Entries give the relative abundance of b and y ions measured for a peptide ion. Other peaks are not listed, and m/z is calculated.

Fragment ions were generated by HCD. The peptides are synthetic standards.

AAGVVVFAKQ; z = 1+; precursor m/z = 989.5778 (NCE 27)
147.076[22] y1
200.103[38] b3
275.171[218] y2
299.171[494] b4
346.208[294] y3
398.240[1000] b5
493.277[780] y4
497.308[792] b6
592.345[506] y5
644.377[798] b7
691.414[177] y6
715.414[860] b8
843.509[412] b9
847.504[93] y8

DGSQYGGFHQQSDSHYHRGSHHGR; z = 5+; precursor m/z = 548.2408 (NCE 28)
173.056[403] b2
260.088[221] b3
388.146[111] b4
415.203[73] y10^3
444.214[1000] y11^3
472.240[174] y8^2
553.771[326] y9^2
596.939[114] y15^3
642.625[145] y16^3
665.817[125] y11^2
710.655[117] y18^3
723.330[78] y12^2
729.662[644] y19^3
784.017[606] y20^3

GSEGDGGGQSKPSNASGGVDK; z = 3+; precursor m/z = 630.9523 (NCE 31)
145.061[150] b2
147.113[51] y1
262.140[58] y2
274.103[59] b3
331.125[29] b4
446.152[50] b5
466.228[167] y10^2
475.251[59] y5
530.275[40] y11^2
562.283[95] y6
573.791[88] y12^2
633.320[37] y7
637.820[27] y13^2
666.331[130] y14^2
694.842[247] y15^2
723.353[637] y16^2
747.363[36] y8
780.866[312] y17^2
809.377[1000] y18^2
834.395[52] y9
873.898[198] y19^2
931.448[356] y10
1057.454[24] b12
1146.575[24] y12

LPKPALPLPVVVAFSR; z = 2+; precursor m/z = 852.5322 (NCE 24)
211.144[96] b2
339.239[403] b3
507.329[64] b5
620.413[419] b6
683.416[136] y13^2
747.464[1000] y14^2
795.990[176] y15^2
830.550[31] b8
874.515[60] y8
1084.651[632] y10
1197.735[56] y11
1268.772[36] y12
1365.825[817] y13
1493.920[57] y14

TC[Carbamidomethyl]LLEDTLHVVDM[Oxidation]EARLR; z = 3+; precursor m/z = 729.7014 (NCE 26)
175.119[45] y1
262.086[408] b2
375.170[242] b3
488.254[57] b4
617.296[29] b5
621.325[23] y10^2
677.867[42] y11^2
728.390[124] y12^2
785.904[213] y13^2
791.419[32] y6
850.425[634] y14^2
906.967[896] y15^2
963.509[1000] y16^2
1043.525[54] y17^2

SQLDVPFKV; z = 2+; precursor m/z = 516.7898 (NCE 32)
118.086[27] y1
216.098[1000] b2
246.181[369] y2
329.182[95] b3
393.250[74] y3
444.209[101] b4
490.302[983] y4
543.277[29] b5
589.371[294] y5
704.398[241] y6
817.482[578] y7

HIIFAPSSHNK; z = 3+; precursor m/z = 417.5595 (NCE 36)
131.081[152] y2^2
147.113[956] y1
251.150[1000] b2
261.156[519] y2
335.169[151] y6^2
364.234[966] b3
398.215[392] y3
444.222[73] y8^2
485.247[278] y4
511.303[455] b4
572.279[571] y5
582.340[168] b5
669.331[444] y6
740.369[35] y7

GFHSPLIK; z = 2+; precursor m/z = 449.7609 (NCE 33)
147.113[1000] y1
205.097[70] b2
260.197[312] y2
263.624[24] b5^2
320.166[36] b6^2
342.156[309] b3
347.716[883] y6^2
373.281[36] y3
429.188[301] b4
470.334[255] y4
526.241[80] b5
557.366[376] y5
639.325[334] b6
752.409[89] b7

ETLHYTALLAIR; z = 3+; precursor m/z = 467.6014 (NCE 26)
175.119[92] y1
180.124[14] y3^2
231.098[5] b2
236.666[98] y4^2
288.203[177] y2
293.208[32] y5^2
359.240[906] y3
373.179[4] b6^2
408.698[10] b7^2
465.240[12] b8^2
472.324[1000] y4
481.241[30] b4
529.311[36] y9^2
585.408[263] y5
585.853[23] y10^2
636.377[17] y11^2
644.304[32] b5
656.445[89] y6
745.352[36] b6
757.493[27] y7
816.389[196] b7
920.556[22] y8
929.473[120] b8
1042.557[3] b9

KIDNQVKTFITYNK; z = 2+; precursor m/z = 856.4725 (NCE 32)
147.113[242] y1
242.186[80] b2
261.156[1000] y2
357.213[322] b3
424.219[512] y3
464.267[36] b8^2
471.256[99] b4
525.267[811] y4
537.801[39] b9^2
594.343[20] b10^2
599.315[117] b5
638.351[189] y5
644.867[52] b11^2
678.370[139] y11^2
698.383[445] b6
726.398[92] b12^2
735.883[376] y12^2
783.420[152] b13^2
785.419[210] y6
792.425[296] y13^2
826.478[219] b7
886.467[315] y7
927.526[77] b8
1014.562[455] y8
1074.594[187] b9
1113.630[281] y9
1187.678[283] b10
1241.689[71] y10
1288.726[181] b11
1355.732[168] y11
1451.789[161] b12
1470.759[147] y12
1565.832[26] b13
1583.843[65] y13

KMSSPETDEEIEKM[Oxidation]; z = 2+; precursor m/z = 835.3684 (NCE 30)
166.053[348] y1
260.143[218] b2
294.148[1000] y2
347.175[194] b3
423.191[385] y3
434.207[305] b4
503.213[42] b9^2
536.275[199] y4
567.735[77] b10^2
618.769[182] y10^2
660.302[89] b6
662.285[58] y11^2
665.317[76] y5
688.798[38] b12^2
752.845[57] b13^2
761.350[140] b7
794.360[333] y6
876.377[260] b8
909.387[79] y7
1005.419[122] b9
1010.435[138] y8
1134.462[513] b10
1236.530[404] y10
1247.546[439] b11
1323.562[126] y11
1376.589[421] b12
1410.594[239] y12
1541.635[46] y13